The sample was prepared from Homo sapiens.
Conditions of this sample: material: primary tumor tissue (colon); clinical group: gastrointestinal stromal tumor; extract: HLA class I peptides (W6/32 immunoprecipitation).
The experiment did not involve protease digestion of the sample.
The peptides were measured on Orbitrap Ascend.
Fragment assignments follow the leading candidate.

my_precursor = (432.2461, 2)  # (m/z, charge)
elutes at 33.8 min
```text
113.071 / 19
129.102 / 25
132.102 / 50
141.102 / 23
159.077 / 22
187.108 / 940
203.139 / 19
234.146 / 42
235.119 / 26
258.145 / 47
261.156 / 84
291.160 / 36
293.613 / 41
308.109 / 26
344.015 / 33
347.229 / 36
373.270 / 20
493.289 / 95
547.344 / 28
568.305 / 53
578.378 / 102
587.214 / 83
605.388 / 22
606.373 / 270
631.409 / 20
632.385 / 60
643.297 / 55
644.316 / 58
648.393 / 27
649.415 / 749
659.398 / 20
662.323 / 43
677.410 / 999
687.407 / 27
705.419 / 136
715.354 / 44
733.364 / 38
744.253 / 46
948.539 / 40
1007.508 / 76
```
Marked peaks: 234.146 [y_2 +SK] | 347.229 [y_3 +L] | 547.344 [y_5 +SI] | 648.393 [y_6 +T] | 705.419 [y_7 +G] | 159.077 [b_2 +GT] | 129.102 [y_1-H2O] | 687.407 [y_7-H2O]
Peptide call: GTGTSILSK
Assignment confidence: 90%
Calculated monoisotopic mass: 862.4760 Da
Share of listed intensity explained: 7%
Bond coverage: 5 of 8
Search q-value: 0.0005
Order taken from the database: G1-T2, S5-I6, S8-K9